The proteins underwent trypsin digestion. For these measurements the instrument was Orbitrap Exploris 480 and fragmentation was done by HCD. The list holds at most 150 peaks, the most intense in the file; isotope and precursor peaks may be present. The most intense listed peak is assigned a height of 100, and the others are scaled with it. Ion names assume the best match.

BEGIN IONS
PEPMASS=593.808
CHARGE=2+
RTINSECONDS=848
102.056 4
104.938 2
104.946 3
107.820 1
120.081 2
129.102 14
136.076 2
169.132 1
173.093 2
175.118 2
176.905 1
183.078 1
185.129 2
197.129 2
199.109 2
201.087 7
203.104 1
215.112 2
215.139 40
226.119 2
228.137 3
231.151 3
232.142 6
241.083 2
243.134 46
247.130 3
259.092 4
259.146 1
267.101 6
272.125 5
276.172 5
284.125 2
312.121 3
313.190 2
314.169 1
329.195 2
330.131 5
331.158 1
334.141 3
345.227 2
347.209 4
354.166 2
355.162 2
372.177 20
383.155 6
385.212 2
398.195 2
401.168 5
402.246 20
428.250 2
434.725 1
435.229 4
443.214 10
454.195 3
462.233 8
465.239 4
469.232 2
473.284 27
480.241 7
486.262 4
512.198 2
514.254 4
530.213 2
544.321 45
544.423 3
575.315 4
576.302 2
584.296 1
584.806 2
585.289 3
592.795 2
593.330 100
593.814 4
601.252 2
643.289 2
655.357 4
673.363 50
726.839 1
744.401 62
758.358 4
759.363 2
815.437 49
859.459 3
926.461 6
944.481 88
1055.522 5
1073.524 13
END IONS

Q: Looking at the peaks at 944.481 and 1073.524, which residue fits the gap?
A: The residue matching the gap of 129.043 is glutamate (E), residue mass 129.043.

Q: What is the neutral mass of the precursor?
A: 1185.601 Da; that is (m/z − 1.00728) times 2.

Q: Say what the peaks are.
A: 175.118 = y1+ | 232.142 = y2+ | 345.227 = y3+ | 402.246 = y4+ | 473.284 = y5+ | 544.321 = y6+ | 673.363 = y7+ | 744.401 = y8+ | 815.437 = y9+ | 944.481 = y10+ | 1073.524 = y11+ | 243.134 = b2+ | 372.177 = b3+ | 443.214 = b4+ | 514.254 = b5+ | 643.289 = b6+ | 215.112 = y2-NH3+ | 655.357 = y7-H2O+ | 926.461 = y10-H2O+ | 1055.522 = y11-H2O+ | 354.166 = b3-H2O+ | 215.139 = a2+ | 584.806 = precursor-H2O++ | 585.289 = precursor-NH3++ | 173.093 = internal EA-CO | 183.078 = internal EA-H2O | 201.087 = internal EA | 241.083 = internal EE-H2O | 259.092 = internal EE | 272.125 = internal EAA | 312.121 = internal EEA-H2O | 313.190 = internal AAGL | 330.131 = internal EEA | 401.168 = internal EEAA | 102.056 = imm. E

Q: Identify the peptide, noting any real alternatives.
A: LEEAAEAAGLGR (prob. 99%)